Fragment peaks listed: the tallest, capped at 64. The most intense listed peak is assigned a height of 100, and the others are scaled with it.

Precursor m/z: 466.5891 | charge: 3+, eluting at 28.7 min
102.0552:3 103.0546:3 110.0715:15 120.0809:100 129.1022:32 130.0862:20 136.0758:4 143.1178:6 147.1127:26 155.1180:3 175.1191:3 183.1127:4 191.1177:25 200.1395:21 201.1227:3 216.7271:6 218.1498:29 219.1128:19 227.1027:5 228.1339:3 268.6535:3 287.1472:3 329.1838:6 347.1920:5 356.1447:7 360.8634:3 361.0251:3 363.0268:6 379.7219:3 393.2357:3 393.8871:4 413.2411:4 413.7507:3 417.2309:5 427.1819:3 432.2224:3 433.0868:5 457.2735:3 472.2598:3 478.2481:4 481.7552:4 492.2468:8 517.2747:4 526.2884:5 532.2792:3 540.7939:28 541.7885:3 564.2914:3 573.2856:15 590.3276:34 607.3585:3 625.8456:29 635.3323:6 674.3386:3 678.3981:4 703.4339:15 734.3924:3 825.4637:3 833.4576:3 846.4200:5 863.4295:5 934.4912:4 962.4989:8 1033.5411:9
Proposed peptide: FAVHRITPEEAK
Match probability: 99%
Modifications: none
Elemental formula: C63H100N18O18
Calculated monoisotopic mass: 1396.7463 Da
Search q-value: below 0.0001
Neutral mass: 1396.745 Da
Order not fixed by the main ion series: R5-I6, P8-E9
Peak annotations:
120.0809	imm F
590.3276	y(10) 2+
129.1022	y(1)-H2O
625.8456	y(11) 2+
218.1498	y(2)
540.7939	y(9) 2+
147.1127	y(1)
191.1177	a(2)
200.1395	y(2)-H2O
130.0862	y(1)-NH3
219.1128	b(2)
110.0715	imm H
573.2856	y(5)
356.1447	PEE internal
329.1838	y(3)-H2O
227.1027	PE internal
526.2884	b(9) 2+
347.1920	y(3)
393.8871	y(10) 3+
413.2411	b(7) 2+
201.1227	y(2)-NH3
360.8634	y(9) 3+
532.2792	y(9)-NH3 2+
472.2598	y(8) 2+
427.1819	PEEA internal
393.2357	VHR internal
287.1472	y(5) 2+
102.0552	imm E
674.3386	y(6)

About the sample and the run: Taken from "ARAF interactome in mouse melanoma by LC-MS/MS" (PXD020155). The sample was prepared from Mus musculus. The enzyme used for digestion was trypsin. The peptide ions were fragmented by HCD; the mass spectrometer was Q Exactive HF-X.